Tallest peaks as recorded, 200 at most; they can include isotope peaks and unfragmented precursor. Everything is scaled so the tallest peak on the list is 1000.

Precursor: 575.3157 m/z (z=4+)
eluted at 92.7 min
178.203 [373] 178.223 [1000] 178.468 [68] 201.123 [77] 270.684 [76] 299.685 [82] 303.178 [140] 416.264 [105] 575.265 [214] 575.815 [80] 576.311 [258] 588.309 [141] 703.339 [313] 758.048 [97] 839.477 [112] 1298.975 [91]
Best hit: RAIEK[+114.0429]LAVEALSSLDGDLAGR (prob. 0.60)
Neutral mass: 2297.234 Da
Assigned peaks: y3 = 303.178, y4 = 416.264, y6 = 588.309, y7 = 703.339

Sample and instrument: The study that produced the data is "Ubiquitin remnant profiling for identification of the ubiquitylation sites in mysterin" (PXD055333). The specimen is from Homo sapiens. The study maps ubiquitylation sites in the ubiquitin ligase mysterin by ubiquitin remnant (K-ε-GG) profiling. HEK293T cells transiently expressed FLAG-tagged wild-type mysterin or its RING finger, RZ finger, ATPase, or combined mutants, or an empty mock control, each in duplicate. Sample conditions: strain: HEK293T; material: cells; genotype: mysterin RING finger mutant (H4014N) overexpression; extract: K-ε-GG ubiquitin remnant peptide enrichment. Digestion was done with trypsin. Measured on Orbitrap Fusion Lumos (HCD).